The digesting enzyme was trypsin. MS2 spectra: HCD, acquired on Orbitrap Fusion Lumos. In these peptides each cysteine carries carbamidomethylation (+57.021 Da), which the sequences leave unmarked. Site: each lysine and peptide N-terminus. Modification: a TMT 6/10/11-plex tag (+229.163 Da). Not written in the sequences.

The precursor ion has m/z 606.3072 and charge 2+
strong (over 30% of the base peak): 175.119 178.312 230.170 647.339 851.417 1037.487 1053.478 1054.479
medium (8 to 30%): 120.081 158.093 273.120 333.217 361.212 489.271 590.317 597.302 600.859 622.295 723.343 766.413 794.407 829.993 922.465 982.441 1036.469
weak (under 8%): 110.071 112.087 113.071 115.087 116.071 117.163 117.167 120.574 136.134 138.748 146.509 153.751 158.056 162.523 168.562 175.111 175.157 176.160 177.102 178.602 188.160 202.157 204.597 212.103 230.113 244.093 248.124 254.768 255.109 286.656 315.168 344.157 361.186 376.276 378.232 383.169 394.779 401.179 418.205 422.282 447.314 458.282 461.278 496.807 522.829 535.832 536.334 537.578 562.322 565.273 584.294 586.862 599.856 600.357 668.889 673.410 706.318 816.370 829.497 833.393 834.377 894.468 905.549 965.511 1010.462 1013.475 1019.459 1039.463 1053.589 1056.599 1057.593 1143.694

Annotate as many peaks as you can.
175.12 is y1 +R, 361.19 is y3 +AD, 418.21 is y4 +G, 565.27 is y5 +F, 622.30 is y6 +G, 723.34 is y7 +T, 361.21 is b1 +M, 489.27 is b2 +Q, 590.32 is b3 +T, 647.34 is b4 +G, 794.41 is b5 +F, 922.47 is b7 +GA, 1037.49 is b8 +D, 158.09 is y1-NH3, 273.12 is y2-NH3, 344.16 is y3-NH3, 401.18 is y4-NH3, 706.32 is y7-NH3, 833.39 is y8-H2O, 834.38 is y8-NH3, 333.22 is a1, 461.28 is a2, 562.32 is a3, 766.41 is a5, 894.47 is a7, 597.30 is p-H2O^2+, 212.10 is internal-QT-H2O, 230.11 is internal-QT, 244.09 is internal-GAD, 112.09 is imm(R-NH3), 120.08 is imm(F), 230.17 is cleaved tag

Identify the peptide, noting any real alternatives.
MQTGFGADR
Probability: 99%

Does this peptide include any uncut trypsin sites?
No missed cleavages.

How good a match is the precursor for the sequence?
The calculated m/z comes out at 606.3056, for an error of +2.6 ppm.